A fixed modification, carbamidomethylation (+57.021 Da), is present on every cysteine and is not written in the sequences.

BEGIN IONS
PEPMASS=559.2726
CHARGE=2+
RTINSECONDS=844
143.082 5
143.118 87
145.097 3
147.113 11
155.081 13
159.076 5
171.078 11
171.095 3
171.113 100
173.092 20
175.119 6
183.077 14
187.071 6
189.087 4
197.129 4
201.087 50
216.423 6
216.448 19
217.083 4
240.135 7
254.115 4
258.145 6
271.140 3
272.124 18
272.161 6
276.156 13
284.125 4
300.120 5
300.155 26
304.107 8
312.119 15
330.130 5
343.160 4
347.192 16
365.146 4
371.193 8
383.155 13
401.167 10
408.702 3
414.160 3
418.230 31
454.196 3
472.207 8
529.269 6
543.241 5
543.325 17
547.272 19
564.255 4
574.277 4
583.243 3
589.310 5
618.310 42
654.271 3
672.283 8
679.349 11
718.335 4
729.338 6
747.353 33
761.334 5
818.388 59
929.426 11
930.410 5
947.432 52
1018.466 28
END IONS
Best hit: VAEAEAEAAEK
Probability: 99%
PTMs: none; Elemental formula: C46H76N12O20; Explained intensity: 76%; Backbone bonds with an ion: 10 of 10; Protein match: Pro-opiomelanocortin (POMC, P01190); Protein's organism: Bos taurus; Measured neutral mass: 1116.531 Da; Termini: one end was not made by the enzyme
Matched peaks: 147.113 = y1; 276.156 = y2; 347.192 = y3; 418.230 = y4; 547.272 = y5; 618.310 = y6; 747.353 = y7; 818.388 = y8; 947.432 = y9; 1018.466 = y10; 171.113 = b2; 300.155 = b3; 371.193 = b4; 258.145 = y2-H2O; 729.338 = y7-H2O; 929.426 = y9-H2O; 930.410 = y9-NH3; 143.118 = a2; 272.161 = a3; 143.082 = int(AA); 173.092 = int(AE-CO); 183.077 = int(AE-H2O); 201.087 = int(AE); 254.115 = int(AEA-H2O); 272.124 = int(AEA); 312.119 = int(EAE-H2O); 330.130 = int(EAE); 343.160 = int(AEAA); 401.167 = int(AEAE)

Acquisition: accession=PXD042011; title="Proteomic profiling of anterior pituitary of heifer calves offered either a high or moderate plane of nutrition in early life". The sample was prepared from Bos taurus. The study asks how an enhanced plane of nutrition in early life affects the anterior pituitary proteome of heifer calves. Calves were fed a high or moderate plane of nutrition from 3 to 21 weeks of age. Anterior pituitary tissue was then harvested for label-free proteomics. Conditions of this sample: material: anterior pituitary; time: 21 weeks of age. The peptides result from digestion with trypsin. Fragmentation by HCD; spectra measured on Q Exactive HF.